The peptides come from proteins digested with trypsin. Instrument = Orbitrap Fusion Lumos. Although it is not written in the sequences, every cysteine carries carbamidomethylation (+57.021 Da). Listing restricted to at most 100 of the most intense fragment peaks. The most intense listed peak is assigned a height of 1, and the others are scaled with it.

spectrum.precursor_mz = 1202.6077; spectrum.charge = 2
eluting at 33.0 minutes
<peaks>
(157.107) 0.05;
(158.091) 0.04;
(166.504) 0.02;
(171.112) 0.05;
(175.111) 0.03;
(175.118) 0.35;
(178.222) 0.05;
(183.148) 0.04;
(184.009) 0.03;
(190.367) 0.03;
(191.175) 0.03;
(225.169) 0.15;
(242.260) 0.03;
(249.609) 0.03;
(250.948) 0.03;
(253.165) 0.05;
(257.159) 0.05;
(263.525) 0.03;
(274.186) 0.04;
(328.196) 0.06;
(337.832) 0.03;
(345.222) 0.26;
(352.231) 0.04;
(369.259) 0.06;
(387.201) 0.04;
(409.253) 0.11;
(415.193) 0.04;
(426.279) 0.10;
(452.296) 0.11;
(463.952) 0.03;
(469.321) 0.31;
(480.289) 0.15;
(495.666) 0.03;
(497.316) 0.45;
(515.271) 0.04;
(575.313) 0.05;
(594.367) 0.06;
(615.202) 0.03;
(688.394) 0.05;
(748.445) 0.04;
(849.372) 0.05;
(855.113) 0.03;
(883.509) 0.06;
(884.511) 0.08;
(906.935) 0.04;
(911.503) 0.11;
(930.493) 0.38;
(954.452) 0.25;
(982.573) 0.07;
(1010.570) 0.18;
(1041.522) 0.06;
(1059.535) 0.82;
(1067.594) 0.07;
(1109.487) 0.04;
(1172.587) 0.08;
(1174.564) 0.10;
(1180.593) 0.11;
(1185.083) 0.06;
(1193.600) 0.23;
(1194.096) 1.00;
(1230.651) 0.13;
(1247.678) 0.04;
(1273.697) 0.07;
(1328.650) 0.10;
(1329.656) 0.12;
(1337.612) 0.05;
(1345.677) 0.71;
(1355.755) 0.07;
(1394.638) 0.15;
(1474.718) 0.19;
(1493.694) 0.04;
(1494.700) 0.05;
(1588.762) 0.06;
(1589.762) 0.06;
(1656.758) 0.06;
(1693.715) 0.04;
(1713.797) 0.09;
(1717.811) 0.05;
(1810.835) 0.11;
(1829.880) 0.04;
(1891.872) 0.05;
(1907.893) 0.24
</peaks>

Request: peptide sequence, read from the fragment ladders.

The neutral mass calculated from the precursor m/z 1202.6077 and charge 2+ is 2403.201 Da.

For the y series, read from the C-terminus and start from water plus a proton (19.018):
y1 175.118: +156.100 = R
y2 274.186: +99.068 = V
y3 345.222: +71.036 = A
y5 575.313: +230.091 = a gap, perhaps E + T, or M + V
y6 688.394: +113.081 = L/I
y? 930.493: +242.099 = a gap, perhaps N + Q
y? 1059.535: +129.042 = E
y? 1174.564: +115.029 = D
y? 1337.612: +163.048 = Y
y? 1394.638: +57.026 = G
y? 1656.758: +262.120 = a gap, perhaps V + Y
y? 1713.797: +57.039 = G
y? 1810.835: +97.038 = P
y? 1907.893: +97.058 = P
Remaining mass between the last y ion and MH+: 496.32 = an unread stretch

Series: b; read from: N-terminus; start: a proton (1.007):
b? 369.259: +368.252 = an unread stretch
b? 426.279: +57.020 = G
b? 497.316: +71.037 = A
b? 594.367: +97.051 = P
b? 748.445: +154.078 = a gap, perhaps G + P
b? 911.503: +163.058 = Y
b? 1010.570: +99.067 = V
b? 1067.594: +57.024 = G
b? 1230.651: +163.057 = Y
b? 1345.677: +115.026 = D
b? 1474.718: +129.041 = E
b? 1588.762: +114.044 = possibly N, or G + G

The complement of y 688.394 lies 128.06 from b 1588.762: Q

Result: {368.252}GAPPGYVGYDE{114.044}QL{230.091}AVR, incomplete where a mass is shown. Leu and Ile weigh the same, so both are written L.

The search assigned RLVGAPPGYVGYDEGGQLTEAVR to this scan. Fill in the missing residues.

368.252 = RLV (calculated 368.254)
114.044 = GG (calculated 114.043)
230.091 = TE (calculated 230.090)
Peptide mass: 2403.218 Da (calculated).

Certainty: 0.99
Peak assignments:
ion	m/z
y1-H2O	157.11
y1-NH3	158.09
int(AV)	171.11
y1	175.12
b2-NH3	253.17
y2-NH3	257.16
y2	274.19
y3-NH3	328.20
y3	345.22
b3-NH3	352.23
b3	369.26
b4-NH3	409.25
int(PPGY)	415.19
b4	426.28
a5	469.32
b5-NH3	480.29
b5	497.32
y5	575.31
b6	594.37
y6	688.39
b8	748.45
a9	883.51
b18-NH3++	906.94
b9	911.50
y9	930.49
y18++	954.45
a10	982.57
b10	1010.57
y10-H2O	1041.52
y10	1059.54
b11	1067.59
y11	1174.56
p-H2O++	1193.60
p-NH3++	1194.10
b12	1230.65
b13-NH3	1328.65
b13-NH3 isotope	1329.66
y12	1337.61
b13	1345.68
y13	1394.64
b14	1474.72
b16	1588.76
b16 isotope	1589.76
y15	1656.76
y16	1713.80
y17	1810.84
y18	1907.89